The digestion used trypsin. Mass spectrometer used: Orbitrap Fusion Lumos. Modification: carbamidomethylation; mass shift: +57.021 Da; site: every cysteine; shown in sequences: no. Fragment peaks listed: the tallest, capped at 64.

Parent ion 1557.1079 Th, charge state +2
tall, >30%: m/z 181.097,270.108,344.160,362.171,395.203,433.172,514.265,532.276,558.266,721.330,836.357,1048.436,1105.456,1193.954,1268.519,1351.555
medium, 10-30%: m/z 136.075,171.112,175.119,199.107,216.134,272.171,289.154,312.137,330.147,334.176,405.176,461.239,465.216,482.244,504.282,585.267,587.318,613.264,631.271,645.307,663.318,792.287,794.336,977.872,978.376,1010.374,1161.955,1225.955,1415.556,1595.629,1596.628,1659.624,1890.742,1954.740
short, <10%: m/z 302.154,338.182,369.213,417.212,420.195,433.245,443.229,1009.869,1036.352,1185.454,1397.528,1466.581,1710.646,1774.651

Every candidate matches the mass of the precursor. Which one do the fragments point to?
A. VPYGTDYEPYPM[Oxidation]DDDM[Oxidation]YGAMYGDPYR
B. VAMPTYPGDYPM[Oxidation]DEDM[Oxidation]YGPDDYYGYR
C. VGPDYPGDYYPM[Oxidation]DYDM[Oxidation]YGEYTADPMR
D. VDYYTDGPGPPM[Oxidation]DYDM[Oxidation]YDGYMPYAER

B
Matched b and y ions: 5 for A, 17 for B, 1 for C and 1 for D.

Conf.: 99%
Fragment annotation:
  721.330 y5+
  1105.456 y9+
  836.357 y6+
  344.160 internal PTY-H2O
  181.097 internal PT-H2O
  1048.436 y8+
  270.108 internal PGD
  433.172 internal YPGD
  362.171 internal PTY
  395.203 y3+
  558.266 y4+
  1351.555 y11-CH4SO+
  1193.954 y20-CH4SO++
  1268.519 y10+
  171.112 b2+
  175.119 y1+
  199.107 internal PT
  1225.955 y20++
  1954.740 y16-CH4SO+
  136.075 immonium Y
  1415.556 y11+
  978.376 y16-CH4SO++ M+1
  1010.374 y16++ M+1
  631.271 internal PTYPGD
  663.318 b6+
  312.137 internal MPT-H2O
  977.872 y16-CH4SO++
  645.307 b6-H2O+
  1596.628 y13-CH4SO+ M+1
  330.147 internal MPT
  1659.624 y13+
  482.244 b5-H2O+
  1595.629 y13-CH4SO+
  1009.869 y16++
  338.182 y2+
  1466.581 y12-CH4SO+
  1774.651 y14+
  1710.646 y14-CH4SO+
  302.154 b3+